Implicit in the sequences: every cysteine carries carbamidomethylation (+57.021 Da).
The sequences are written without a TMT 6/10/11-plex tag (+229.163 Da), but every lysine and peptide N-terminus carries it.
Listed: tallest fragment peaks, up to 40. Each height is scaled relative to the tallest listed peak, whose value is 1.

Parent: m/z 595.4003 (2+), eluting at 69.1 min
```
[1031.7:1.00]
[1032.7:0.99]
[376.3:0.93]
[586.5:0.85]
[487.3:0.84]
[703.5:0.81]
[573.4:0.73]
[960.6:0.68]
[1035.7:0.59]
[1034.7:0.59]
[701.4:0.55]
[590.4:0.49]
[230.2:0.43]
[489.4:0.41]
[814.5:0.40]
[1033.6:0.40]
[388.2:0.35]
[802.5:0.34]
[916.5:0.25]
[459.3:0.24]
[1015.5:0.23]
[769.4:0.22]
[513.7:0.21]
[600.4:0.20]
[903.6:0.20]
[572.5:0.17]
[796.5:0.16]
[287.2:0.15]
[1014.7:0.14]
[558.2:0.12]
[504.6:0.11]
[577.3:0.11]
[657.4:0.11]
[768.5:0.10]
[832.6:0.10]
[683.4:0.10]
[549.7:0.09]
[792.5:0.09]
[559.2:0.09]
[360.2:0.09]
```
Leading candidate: GTVLTIK
Estimated confidence: confident, 99%
Other contenders: none found
PTMs: only the fixed ones; Formula: C49[13C]8H102N10[15N]2O14; Precursor error: +1.1 ppm; Explained intensity: 55%; Backbone bonds with an ion: 6 of 6; From protein: Protein RRP5 homolog (PDCD11, Q14690); Residues: 458-464; Measured neutral mass: 1188.786 Da; Residues whose order the peaks leave open: none
Ions assigned: b1 at 287.2, a2 at 360.2, y1 at 376.3, b2 at 388.2, a3 at 459.3, b3 at 487.3, y2 at 489.4, y3-18 or a4 at 572.5, y3-17 at 573.4, precursor-18(2+) at 586.5, y3 at 590.4, b4 at 600.4, b5-18 at 683.4, b5 at 701.4, y4 at 703.5, b6-18 at 796.5, y5 at 802.5, b6 at 814.5, y6 at 903.6

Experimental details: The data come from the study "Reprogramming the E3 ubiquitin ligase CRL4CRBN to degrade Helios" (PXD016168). Biological source: Homo sapiens. Experimental condition: run type: fraction series; strain: Jurkat; material: cells; health: T-cell acute lymphoblastic leukemia cell line; time: 4 hours; tmt channels: vehicle (DMSO) x3, ALV1 1 µM, ALV2 1 µM; fraction: 3. Protease: trypsin. Tandem mass spectra were obtained on Orbitrap Fusion Lumos by means of CID fragmentation. Fragments were measured at unit resolution, so match them within 0.5 m/z.